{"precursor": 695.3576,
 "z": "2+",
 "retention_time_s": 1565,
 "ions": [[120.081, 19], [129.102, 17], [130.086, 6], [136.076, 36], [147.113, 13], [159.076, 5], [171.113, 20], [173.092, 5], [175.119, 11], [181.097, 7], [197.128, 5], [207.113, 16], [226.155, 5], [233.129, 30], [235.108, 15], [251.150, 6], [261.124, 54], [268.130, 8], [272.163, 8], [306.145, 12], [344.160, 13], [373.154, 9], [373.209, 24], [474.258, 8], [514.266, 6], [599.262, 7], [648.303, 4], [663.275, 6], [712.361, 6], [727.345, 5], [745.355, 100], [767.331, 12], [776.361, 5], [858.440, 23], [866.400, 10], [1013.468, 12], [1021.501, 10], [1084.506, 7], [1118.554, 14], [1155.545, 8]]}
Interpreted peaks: 147.113 y(1) +K | 373.209 y(3) +PE | 474.258 y(4) +T | 648.303 y(5) +C[+71.0371] | 745.355 y(6) +P | 858.440 y(7) +I | 1021.501 y(8) +Y | 1118.554 y(9) +P | 171.113 b(2) +IG | 272.163 b(3) +T | 129.102 y(1)-H2O | 130.086 y(1)-NH3 | 727.345 y(6)-H2O | 514.266 b(5)-H2O | 159.076 internal GT | 233.129 internal PY-CO | 261.124 internal PY | 373.154 internal PC[+71.0371]T | 136.076 imm(Y)
Candidate: IGTPYIPC[+71.0371]TPEK
Reliability: probable
Precursor error: -0.2 ppm | Backbone bonds with an ion: 9 of 11 | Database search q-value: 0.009 | Precursor neutral mass: 1388.701 Da

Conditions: The digestion used trypsin. Spectra were recorded on Q Exactive HF using HCD fragmentation.